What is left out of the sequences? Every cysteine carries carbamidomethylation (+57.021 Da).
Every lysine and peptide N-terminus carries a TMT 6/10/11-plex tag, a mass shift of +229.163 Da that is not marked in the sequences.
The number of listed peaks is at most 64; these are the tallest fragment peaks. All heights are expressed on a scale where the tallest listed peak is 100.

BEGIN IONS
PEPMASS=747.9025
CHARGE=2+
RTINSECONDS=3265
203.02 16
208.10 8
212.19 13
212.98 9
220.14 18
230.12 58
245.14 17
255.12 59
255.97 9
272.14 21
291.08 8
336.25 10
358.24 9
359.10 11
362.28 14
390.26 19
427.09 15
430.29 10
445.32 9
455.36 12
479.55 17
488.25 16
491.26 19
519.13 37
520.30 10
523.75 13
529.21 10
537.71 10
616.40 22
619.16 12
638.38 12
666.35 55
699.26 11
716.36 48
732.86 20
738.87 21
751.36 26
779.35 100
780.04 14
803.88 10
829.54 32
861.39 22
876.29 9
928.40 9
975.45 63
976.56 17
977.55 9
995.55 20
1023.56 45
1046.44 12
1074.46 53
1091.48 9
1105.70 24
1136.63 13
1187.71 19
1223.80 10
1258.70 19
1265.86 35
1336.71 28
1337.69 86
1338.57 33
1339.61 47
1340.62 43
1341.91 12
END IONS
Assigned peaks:
* 779.35 = b4
* 255.12 = y2-NH3
* 666.35 = b3
* 716.36 = y6
* 1023.56 = b6
* 519.13 = b2
* 829.54 = y7
* 751.36 = a4
* 1105.70 = y9
* 272.14 = y2
* 738.87 = prec-H2O²⁺
* 995.55 = a6
* 390.26 = b1
* 491.26 = a2
* 976.56 = y8
* 362.28 = a1
* 1136.63 = b7
* 638.38 = a3
* 359.10 = y3 or y6²⁺
* 520.30 = b2 isotope
* 977.55 = y8 isotope
Leading candidate: CEFLPFLSPR
Est. probability: 99%
Runners-up: none
Modified residues: only the fixed ones
Error: +0.1 ppm
Share of listed intensity explained: 41%
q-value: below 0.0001
Protein: Dihydropyrimidine dehydrogenase [NADP(+)] (Dpyd, Q8CHR6)
Residues: 385-394
Order not shown by the fragments: P5-F6, P9-R10

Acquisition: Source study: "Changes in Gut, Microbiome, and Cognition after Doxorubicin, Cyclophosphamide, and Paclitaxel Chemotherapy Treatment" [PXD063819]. The sample was sourced from Mus musculus. Protein reduced, alkylated, chloroform/methanol extracted, trypsin digested, TMT 10-plex labelled and pooled; high-pH reversed-phase fractionation into 18 super-fractions; nanoLC C18 on Orbitrap Eclipse with SPS-MS3 reporter quantification. Protease for the digest: trypsin. Analysis was carried out on Orbitrap Eclipse. Fragment masses are of low resolution, good to about 0.5 m/z.